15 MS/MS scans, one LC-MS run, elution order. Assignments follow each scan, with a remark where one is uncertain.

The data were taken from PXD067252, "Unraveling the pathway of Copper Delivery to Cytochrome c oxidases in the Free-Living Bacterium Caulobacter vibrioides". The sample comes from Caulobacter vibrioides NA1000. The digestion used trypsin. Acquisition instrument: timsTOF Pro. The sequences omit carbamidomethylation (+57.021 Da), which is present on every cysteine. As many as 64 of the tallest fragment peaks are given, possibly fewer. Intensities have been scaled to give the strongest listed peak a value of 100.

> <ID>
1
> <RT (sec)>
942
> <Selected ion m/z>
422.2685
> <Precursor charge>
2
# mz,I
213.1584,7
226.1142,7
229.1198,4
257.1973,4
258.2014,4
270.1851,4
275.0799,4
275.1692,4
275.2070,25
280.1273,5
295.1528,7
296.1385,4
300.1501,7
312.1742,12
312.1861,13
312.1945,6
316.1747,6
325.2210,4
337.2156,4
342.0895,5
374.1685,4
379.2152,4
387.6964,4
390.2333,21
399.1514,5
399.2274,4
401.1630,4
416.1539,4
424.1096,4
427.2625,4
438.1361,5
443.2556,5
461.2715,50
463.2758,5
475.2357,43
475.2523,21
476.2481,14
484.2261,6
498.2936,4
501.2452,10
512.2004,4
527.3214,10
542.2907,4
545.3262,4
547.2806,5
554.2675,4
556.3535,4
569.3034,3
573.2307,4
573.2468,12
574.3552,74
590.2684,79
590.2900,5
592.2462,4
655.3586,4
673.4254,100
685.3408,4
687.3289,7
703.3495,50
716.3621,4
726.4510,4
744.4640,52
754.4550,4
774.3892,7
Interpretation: VAVLADKK
Assignment confidence: 99%
Runners-up: none in contention
Chemical formula: C38H70N10O11 | Species: Caulobacter vibrioides | Stretches of unproven order: none
Fragment matches: y2+ = 275.2070; y3+ = 390.2333; y4+ = 461.2715; y5+ = 574.3552; y6+ = 673.4254; y6++ = 337.2156; y7+ = 744.4640; b3+ = 270.1851; y2-H2O+ = 257.1973; y4-H2O+ = 443.2556; y5-H2O+ = 556.3535; y7-H2O+ = 726.4510; internal-VL = 213.1584

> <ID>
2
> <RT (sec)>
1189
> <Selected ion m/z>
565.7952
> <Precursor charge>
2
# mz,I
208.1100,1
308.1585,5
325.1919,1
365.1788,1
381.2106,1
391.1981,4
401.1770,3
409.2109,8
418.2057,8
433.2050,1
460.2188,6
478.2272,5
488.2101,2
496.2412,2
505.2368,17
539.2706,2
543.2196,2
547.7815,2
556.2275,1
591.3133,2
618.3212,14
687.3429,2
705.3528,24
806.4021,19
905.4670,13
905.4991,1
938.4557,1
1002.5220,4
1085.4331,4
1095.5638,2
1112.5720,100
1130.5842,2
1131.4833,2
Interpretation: QPVTSLSGGER
Assignment confidence: 99%
Runners-up: none in contention
Chemical formula: C46H79N15O18 | Species: Caulobacter vibrioides | Stretches of unproven order: G8-R11
Fragment matches: y4+ = 418.2057; y5+ = 505.2368; y6+ = 618.3212; y7+ = 705.3528; y8+ = 806.4021; y9+ = 905.4670; y10+ = 1002.5220; y4-NH3+ = 401.1770; y5-NH3+ = 488.2101; y7-H2O+ = 687.3429; b2-H2O+ = 208.1100; b3-NH3+ = 308.1585; b4-NH3+ = 409.2109; b5-NH3+ = 496.2412; b10-H2O+ = 938.4557; precursor+ = 1130.5842

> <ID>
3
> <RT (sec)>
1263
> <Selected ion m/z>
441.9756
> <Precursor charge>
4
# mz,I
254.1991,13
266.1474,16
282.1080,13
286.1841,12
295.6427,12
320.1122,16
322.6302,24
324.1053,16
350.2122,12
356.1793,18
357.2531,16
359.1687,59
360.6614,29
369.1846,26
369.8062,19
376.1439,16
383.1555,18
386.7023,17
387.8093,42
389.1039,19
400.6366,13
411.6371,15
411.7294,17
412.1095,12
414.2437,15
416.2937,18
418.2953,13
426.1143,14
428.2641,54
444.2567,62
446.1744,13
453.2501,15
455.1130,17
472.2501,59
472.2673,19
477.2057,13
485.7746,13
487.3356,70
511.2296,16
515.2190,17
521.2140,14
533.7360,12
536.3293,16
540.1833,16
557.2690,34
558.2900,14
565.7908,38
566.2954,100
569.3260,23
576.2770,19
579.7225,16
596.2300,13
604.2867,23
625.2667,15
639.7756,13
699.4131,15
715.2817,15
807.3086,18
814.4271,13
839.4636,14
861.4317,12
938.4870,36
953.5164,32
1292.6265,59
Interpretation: RDSLYCDRPDALKR
Assignment confidence: 99%
Runners-up: none in contention
Chemical formula: C73H121N25O24S | Species: Caulobacter vibrioides | Stretches of unproven order: R1-S3, P9-D10, L12-R14
Fragment matches: y3+ = 416.2937; y4+ = 487.3356; y6+ = 699.4131; y6++ = 350.2122; y7++ = 428.2641; y8++ = 485.7746; y9++ = 565.7908; b3+ = 359.1687; b4+ = 472.2501; b8++ = 533.7360; b10++ = 639.7756; y2-NH3+ = 286.1841; y8-NH3+ = 953.5164; y9-NH3++ = 557.2690; a4+ = 444.2567; internal-DRP = 369.1846

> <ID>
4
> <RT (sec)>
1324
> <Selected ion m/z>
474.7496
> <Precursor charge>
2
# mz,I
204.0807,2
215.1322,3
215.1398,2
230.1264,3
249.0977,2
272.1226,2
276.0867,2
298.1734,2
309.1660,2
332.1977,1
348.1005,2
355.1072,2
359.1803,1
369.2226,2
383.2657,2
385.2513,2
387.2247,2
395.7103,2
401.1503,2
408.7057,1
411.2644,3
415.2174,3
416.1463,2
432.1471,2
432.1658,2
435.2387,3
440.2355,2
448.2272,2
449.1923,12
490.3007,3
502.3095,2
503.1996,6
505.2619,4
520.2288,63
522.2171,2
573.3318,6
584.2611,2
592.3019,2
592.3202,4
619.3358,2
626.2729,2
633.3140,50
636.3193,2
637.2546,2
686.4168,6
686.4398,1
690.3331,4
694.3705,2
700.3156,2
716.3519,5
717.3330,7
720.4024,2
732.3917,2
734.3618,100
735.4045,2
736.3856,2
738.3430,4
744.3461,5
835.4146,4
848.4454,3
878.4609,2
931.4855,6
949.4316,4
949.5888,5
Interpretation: TLTIACNR
Assignment confidence: 99%
Runners-up: none in contention
Chemical formula: C38H69N13O13S | Species: Caulobacter vibrioides | Stretches of unproven order: T1-L2, C6-R8
Fragment matches: y3+ = 449.1923; y4+ = 520.2288; y5+ = 633.3140; y6+ = 734.3618; b2+ = 215.1398; y3-NH3+ = 432.1658; y4-NH3+ = 503.1996; y6-H2O+ = 716.3519; y6-NH3+ = 717.3330; y7-H2O++ = 415.2174; b3-H2O+ = 298.1734; b4-H2O+ = 411.2644

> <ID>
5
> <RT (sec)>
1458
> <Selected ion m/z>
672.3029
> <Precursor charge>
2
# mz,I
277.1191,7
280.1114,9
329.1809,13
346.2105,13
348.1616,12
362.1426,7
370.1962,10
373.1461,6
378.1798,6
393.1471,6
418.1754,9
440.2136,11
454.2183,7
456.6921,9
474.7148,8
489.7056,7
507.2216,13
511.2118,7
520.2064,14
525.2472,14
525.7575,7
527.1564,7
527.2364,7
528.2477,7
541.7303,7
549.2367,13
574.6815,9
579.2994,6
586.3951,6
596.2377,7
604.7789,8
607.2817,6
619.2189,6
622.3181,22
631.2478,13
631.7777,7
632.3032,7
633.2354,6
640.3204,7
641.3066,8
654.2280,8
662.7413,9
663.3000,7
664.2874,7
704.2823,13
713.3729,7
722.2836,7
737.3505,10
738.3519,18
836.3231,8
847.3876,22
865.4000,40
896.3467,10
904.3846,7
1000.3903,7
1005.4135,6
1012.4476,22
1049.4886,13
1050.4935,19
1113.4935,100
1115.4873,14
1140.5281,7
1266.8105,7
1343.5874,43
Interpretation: MVTM(+15.99)QDFEQAK
Assignment confidence: 99%
Runners-up: none in contention
Chemical formula: C56H90N14O20S2 | Species: Caulobacter vibrioides | Stretches of unproven order: M1-V2, F7-E8, Q9-K11
Fragment matches: y3+ = 346.2105; y5+ = 622.3181; y6+ = 737.3505; y7+ = 865.4000; y8+ = 1012.4476; y9+ = 1113.4935; b6+ = 722.2836; y3-NH3+ = 329.1809; y7-H2O+ = 847.3876; y9-CH4SO+ = 1049.4886; b6-H2O+ = 704.2823; precursor-H2O++ = 663.3000; internal-VTM(+15.99) = 348.1616; internal-QDFE = 520.2064

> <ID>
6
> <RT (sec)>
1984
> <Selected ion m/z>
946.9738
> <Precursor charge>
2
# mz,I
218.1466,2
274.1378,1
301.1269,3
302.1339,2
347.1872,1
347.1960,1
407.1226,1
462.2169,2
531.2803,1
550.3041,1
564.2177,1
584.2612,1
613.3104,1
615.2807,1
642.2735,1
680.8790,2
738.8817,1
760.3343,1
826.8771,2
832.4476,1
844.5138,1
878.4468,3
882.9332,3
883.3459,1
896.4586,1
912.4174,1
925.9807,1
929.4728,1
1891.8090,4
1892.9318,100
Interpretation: HYKGEAFVEVASLDEAK
Assignment confidence: 90%
Runners-up: none in contention
Chemical formula: C85H129N21O28 | Species: Caulobacter vibrioides | Stretches of unproven order: K3-E5, A6-E9, V10-L13, A16-K17
Fragment matches: y2+ = 218.1466; y3+ = 347.1960; y4+ = 462.2169; y8+ = 832.4476; y16++ = 878.4468; b2+ = 301.1269; b5+ = 615.2807; precursor+ = 1892.9318

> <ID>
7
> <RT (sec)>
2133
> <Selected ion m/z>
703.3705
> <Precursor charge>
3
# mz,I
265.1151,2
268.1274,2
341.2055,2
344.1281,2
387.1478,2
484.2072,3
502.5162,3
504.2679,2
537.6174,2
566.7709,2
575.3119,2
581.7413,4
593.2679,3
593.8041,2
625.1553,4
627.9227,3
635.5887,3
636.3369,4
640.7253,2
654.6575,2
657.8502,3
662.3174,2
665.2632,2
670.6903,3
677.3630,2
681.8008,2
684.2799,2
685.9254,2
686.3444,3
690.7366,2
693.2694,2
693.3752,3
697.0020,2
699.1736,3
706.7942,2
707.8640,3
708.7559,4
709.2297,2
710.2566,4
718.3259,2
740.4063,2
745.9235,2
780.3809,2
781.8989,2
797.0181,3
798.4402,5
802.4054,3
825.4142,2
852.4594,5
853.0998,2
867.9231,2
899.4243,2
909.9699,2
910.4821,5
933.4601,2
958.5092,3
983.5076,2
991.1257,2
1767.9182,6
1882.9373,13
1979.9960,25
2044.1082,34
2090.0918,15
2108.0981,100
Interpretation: KPDGDVLAM(+15.99)NVIEEIHRR
Assignment confidence: 60%
Runners-up: something else [40%]
Fragment matches: y13++ = 798.4402; y15+ = 1767.9182; y16+ = 1882.9373; y17+ = 1979.9960; y5-NH3+ = 693.3752; y16-NH3++ = 933.4601; precursor+ = 2108.0981

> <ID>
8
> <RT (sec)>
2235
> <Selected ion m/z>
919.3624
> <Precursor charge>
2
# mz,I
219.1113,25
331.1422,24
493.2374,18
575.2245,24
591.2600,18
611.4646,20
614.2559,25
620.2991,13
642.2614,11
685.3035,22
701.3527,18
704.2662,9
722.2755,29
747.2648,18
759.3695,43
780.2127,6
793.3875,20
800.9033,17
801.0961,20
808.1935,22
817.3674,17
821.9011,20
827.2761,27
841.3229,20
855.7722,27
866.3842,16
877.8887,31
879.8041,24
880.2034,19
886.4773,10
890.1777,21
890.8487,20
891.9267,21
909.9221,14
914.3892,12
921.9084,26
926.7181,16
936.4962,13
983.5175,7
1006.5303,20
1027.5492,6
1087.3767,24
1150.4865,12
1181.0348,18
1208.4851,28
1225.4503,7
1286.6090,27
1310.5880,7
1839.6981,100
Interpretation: GAAMEDFADNMAM(+15.99)EYR
Assignment confidence: 90%
Runners-up: none in contention
Chemical formula: C75H112N20O28S3 | Species: Caulobacter vibrioides | Stretches of unproven order: A2-M4, E5-D6, A8-M11, M13-R16
Fragment matches: y4+ = 614.2559; y5+ = 685.3035; y15++ = 890.8487; b4+ = 331.1422; b6+ = 575.2245; b7+ = 722.2755; y7-CH4SO+ = 866.3842; b7-H2O+ = 704.2662

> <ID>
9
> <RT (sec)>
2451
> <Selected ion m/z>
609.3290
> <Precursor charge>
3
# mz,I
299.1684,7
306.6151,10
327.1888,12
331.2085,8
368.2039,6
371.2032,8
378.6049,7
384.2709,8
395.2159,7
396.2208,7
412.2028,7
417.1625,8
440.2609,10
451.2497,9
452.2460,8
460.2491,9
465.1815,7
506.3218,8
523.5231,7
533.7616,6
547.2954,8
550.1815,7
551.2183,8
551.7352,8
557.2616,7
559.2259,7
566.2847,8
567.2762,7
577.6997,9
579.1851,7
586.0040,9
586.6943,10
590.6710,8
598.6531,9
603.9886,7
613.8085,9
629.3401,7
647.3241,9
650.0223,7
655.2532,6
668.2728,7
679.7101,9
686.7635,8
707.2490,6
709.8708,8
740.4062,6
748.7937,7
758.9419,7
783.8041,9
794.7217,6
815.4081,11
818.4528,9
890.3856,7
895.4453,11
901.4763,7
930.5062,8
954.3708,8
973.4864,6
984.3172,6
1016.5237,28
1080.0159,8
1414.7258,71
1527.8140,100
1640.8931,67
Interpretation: GQLIGLLDDVRDAEGVR
Assignment confidence: 90%
Runners-up: none in contention
Chemical formula: C77H132N24O27 | Species: Caulobacter vibrioides | Stretches of unproven order: G1-Q2, G5-D8, V10-A13, G15-R17
Fragment matches: y3+ = 331.2085; y4+ = 460.2491; y8+ = 901.4763; y8++ = 451.2497; y9+ = 1016.5237; y13+ = 1414.7258; y14+ = 1527.8140; y15+ = 1640.8931; b3+ = 299.1684; y10-H2O++ = 557.2616; y11-H2O++ = 613.8085; b5-NH3+ = 452.2460; internal-DVR = 371.2032

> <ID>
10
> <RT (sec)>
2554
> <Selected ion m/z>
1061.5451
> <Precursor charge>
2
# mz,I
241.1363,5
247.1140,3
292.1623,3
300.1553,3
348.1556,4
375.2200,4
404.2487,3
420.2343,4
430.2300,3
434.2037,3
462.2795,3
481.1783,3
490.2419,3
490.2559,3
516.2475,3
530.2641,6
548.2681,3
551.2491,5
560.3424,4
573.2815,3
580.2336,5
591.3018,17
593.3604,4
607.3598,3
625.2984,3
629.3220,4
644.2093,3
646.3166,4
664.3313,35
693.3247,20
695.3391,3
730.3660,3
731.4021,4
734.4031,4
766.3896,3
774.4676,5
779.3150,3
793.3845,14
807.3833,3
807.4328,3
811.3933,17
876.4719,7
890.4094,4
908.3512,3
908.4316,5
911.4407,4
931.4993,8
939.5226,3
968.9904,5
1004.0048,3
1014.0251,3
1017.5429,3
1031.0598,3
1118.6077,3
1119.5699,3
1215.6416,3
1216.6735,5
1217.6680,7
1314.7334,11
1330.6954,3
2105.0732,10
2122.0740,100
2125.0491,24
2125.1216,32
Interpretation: VM(+15.99)FGEITNPQLATITDLDK
Assignment confidence: 90%
Runners-up: none in contention
Chemical formula: C93H152N22O32S | Species: Caulobacter vibrioides | Stretches of unproven order: V1-M2, F3-E5, T7-N8, P9-L11, A12-I14, L17-K19
Fragment matches: y3+ = 375.2200; y4+ = 490.2559; y5+ = 591.3018; y8+ = 876.4719; b2+ = 247.1140; b5+ = 580.2336; b6+ = 693.3247; b8+ = 908.4316; y5-H2O+ = 573.2815; b5-CH4SO+ = 516.2475; b8-H2O+ = 890.4094; precursor+ = 2122.0740

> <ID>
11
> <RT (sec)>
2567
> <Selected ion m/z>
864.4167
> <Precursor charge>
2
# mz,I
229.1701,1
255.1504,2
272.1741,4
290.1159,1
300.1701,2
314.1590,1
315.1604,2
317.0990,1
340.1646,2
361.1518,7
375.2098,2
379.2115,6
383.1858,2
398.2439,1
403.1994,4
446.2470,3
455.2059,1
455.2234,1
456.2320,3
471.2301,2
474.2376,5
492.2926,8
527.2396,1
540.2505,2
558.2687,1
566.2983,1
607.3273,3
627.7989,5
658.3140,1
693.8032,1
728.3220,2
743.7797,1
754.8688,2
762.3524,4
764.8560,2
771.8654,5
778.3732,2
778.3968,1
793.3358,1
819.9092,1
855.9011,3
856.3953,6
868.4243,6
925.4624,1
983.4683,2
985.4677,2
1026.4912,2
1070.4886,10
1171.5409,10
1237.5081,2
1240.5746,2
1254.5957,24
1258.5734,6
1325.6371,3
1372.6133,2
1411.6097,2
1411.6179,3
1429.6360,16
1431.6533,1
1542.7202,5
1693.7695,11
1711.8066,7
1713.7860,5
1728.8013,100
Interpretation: LSMAAPMTFVDNQFR
Assignment confidence: 90%
Runners-up: none in contention
Chemical formula: C76H118N20O22S2 | Species: Caulobacter vibrioides | Stretches of unproven order: L1-A4, P6-M7, V10-R15
Fragment matches: y6+ = 778.3732; y7+ = 925.4624; y8+ = 1026.4912; y10+ = 1254.5957; y10++ = 627.7989; y11+ = 1325.6371; b4+ = 403.1994; b5+ = 474.2376; b3-H2O+ = 314.1590; b5-H2O+ = 456.2320; precursor-NH3++ = 855.9011
Probable second peptide in the scan: WLGNSTSDNFDLFGR, 2+, precursor 864.90. Ions: b2+ = 300.1701; y4+ = 492.2926; b5+ = 558.2687; y7+ = 868.4243; y9+ = 1070.4886; y10+ = 1171.5409; b11+ = 1237.5081; y11+ = 1258.5734; y12+ = 1372.6133; y13+ = 1429.6360; y14+ = 1542.7202

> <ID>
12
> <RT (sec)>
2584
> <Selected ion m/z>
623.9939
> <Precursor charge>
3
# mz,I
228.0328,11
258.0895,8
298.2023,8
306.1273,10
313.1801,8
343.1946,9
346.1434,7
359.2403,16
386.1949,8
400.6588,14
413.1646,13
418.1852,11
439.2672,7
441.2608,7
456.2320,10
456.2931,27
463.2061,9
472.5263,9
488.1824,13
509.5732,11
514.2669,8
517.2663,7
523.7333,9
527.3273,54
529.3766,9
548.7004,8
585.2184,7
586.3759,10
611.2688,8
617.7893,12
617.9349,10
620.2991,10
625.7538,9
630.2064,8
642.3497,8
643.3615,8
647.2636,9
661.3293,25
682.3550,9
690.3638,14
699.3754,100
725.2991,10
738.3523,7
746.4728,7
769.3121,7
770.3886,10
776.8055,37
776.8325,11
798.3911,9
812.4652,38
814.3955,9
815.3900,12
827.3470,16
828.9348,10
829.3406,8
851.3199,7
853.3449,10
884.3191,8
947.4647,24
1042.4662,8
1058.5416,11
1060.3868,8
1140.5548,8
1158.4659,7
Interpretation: ALAESQVDMLLGDAPIAR
Assignment confidence: 90%
Runners-up: none in contention
Chemical formula: C80H136N22O27S | Species: Caulobacter vibrioides | Stretches of unproven order: A1-V7, M9-L10, L11-G12, I16-R18
Fragment matches: y3+ = 359.2403; y4+ = 456.2931; y5+ = 527.3273; y6+ = 642.3497; y8+ = 812.4652; b7+ = 699.3754; b8+ = 814.3955; y4-NH3+ = 439.2672; y7-NH3+ = 682.3550; internal-VDM = 346.1434

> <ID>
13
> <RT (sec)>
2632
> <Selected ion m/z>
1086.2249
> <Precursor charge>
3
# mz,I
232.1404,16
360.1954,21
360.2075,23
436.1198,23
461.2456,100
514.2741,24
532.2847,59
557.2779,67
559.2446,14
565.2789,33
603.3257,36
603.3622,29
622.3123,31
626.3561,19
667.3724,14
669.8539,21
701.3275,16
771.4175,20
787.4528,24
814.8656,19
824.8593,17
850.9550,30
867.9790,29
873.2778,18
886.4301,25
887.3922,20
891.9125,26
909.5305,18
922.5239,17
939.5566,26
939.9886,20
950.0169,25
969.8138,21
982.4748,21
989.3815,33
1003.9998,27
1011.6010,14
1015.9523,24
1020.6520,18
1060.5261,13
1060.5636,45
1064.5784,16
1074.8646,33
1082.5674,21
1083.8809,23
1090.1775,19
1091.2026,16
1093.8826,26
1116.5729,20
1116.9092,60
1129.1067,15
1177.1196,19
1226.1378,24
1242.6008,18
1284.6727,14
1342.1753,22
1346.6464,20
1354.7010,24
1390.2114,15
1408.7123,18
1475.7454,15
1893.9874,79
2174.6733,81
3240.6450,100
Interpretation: M(+15.99)LNSINTNPGALLALQNLNSTNTELAATQGR
Assignment confidence: 90%
Runners-up: none in contention
Chemical formula: C135H230N42O49S | Species: Caulobacter vibrioides | Stretches of unproven order: M1-N6, T7-N8, P9-A11, L13-N17, L18-T21, N22-L25, G30-R31
Fragment matches: y2+ = 232.1404; y3+ = 360.1954; y4+ = 461.2456; y5+ = 532.2847; y6+ = 603.3257; y10+ = 1060.5261; y14+ = 1475.7454; y20++ = 1064.5784; y23++ = 1177.1196; y25++ = 1284.6727; b12+ = 1242.6008; y5-H2O+ = 514.2741; b5-H2O+ = 557.2779; b8-NH3+ = 887.3922; b14-H2O+ = 1408.7123

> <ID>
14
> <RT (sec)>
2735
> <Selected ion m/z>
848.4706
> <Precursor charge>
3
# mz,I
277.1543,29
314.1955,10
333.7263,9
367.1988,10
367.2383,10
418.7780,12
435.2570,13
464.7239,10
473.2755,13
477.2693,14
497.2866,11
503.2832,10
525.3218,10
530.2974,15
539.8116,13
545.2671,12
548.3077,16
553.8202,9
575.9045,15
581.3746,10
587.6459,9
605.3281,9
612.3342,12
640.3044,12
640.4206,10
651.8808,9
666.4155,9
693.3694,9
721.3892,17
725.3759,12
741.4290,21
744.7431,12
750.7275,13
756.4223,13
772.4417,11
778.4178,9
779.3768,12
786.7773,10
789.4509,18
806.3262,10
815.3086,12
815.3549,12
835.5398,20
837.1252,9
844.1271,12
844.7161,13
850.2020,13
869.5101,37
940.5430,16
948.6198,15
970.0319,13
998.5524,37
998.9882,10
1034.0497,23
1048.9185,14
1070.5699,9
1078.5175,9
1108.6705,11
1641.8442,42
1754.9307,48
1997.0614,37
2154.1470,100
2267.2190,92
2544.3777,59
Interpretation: YLLSAGAILSVADGDEVKPGEVIAR
Assignment confidence: 90%
Runners-up: none in contention
Chemical formula: C113H187N29O37 | Species: Caulobacter vibrioides | Stretches of unproven order: Y1-L2, A7-I8, S10-V17, P19-R25
Fragment matches: y7+ = 741.4290; y8+ = 869.5101; y8++ = 435.2570; y16+ = 1641.8442; y17+ = 1754.9307; y19++ = 970.0319; y20++ = 998.5524; y21++ = 1034.0497; y22+ = 2154.1470; y23+ = 2267.2190; b2+ = 277.1543; b4+ = 477.2693; b5+ = 548.3077; b6+ = 605.3281; b8+ = 789.4509; b5-H2O+ = 530.2974

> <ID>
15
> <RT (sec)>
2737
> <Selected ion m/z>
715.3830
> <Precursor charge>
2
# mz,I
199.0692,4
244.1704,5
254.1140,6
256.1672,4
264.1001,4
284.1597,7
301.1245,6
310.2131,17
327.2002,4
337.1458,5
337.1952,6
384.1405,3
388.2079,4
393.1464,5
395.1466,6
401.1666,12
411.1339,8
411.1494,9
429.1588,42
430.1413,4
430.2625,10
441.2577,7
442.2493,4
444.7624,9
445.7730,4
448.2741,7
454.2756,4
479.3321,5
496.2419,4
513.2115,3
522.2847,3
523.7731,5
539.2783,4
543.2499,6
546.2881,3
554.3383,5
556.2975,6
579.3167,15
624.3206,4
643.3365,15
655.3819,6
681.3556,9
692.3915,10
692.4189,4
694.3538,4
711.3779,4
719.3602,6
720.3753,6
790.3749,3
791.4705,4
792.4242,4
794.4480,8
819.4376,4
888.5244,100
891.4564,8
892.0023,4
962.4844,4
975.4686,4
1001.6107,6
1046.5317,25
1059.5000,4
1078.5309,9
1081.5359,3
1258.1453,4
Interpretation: (-17.03)-QTSEIPVIMLTSK
Assignment confidence: 99%
Runners-up: none in contention
Chemical formula: C63H108N14O21S | Species: Caulobacter vibrioides | Stretches of unproven order: Q1-E4, L10-K13
Fragment matches: y4+ = 448.2741; y5+ = 579.3167; y6+ = 692.3915; y7+ = 791.4705; y8+ = 888.5244; y8++ = 444.7624; y9+ = 1001.6107; b4+ = 429.1588; y4-H2O+ = 430.2625; b4-H2O+ = 411.1494; b10-NH3+ = 1078.5309; a4+ = 401.1666; internal-IPV = 310.2131; internal-PVIML = 554.3383; internal-PVIMLT = 655.3819